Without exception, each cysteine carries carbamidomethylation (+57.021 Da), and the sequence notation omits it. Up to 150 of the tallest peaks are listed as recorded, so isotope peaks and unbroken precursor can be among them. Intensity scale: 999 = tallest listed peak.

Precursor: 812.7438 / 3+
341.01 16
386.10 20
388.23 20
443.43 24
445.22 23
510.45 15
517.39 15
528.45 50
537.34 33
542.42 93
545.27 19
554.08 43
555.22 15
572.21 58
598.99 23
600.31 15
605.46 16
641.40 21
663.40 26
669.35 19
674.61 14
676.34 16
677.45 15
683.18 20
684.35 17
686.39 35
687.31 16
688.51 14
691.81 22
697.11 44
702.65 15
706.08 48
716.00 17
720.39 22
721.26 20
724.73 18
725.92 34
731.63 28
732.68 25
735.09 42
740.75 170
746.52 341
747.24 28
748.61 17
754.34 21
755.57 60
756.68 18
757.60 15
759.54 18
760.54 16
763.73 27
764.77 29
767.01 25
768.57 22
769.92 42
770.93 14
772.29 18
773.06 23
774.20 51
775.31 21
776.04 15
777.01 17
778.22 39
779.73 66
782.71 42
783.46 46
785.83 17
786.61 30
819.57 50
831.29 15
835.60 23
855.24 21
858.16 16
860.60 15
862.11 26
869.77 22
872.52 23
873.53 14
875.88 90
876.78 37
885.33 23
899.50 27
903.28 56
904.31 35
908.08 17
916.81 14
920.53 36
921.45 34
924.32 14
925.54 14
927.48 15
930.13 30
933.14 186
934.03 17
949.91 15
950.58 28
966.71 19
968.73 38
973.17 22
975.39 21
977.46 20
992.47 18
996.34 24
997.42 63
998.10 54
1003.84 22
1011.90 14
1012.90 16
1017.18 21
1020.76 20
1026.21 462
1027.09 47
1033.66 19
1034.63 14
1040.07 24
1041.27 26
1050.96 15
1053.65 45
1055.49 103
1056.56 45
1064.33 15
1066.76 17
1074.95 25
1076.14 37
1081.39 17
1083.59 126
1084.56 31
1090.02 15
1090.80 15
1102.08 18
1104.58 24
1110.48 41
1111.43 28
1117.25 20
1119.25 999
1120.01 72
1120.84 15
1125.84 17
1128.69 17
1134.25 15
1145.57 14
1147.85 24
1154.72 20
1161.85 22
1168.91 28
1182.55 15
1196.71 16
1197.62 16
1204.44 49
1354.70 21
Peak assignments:
ion	m/z
y9++	542.42
b5	572.21
b6	686.39
b6 isotope	687.31
y19-H2O+++ or y19-NH3+++	740.75
y19+++ or y13-H2O++	746.52
y15++	875.88
y7	885.33
y16++	933.14
y18++	1026.21
y9	1083.59
y9 isotope	1084.56
y19++	1119.25
Assignment: AQWGENLQVTLIPTHDTEVT(fo)R - 25%; else AQWGENLQVTLIPT(fo)HDTEVTR - 25%; else AQWGENLQVTLIPTHDT(fo)EVTR - 25%; else none of these - 25%
The site of the modification is ambiguous.
Neutral mass: 2435.210 Da

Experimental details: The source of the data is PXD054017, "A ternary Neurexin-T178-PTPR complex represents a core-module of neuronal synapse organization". Organisms in this study: Mus musculus and Rattus norvegicus. Sample conditions: material: brain membrane fraction; treatment: affinity purification with anti-NRX3; method: Orbitrap Elite, CID top10. Protein digestion was performed with trypsin. Fragment m/z values are accurate only to about 0.5.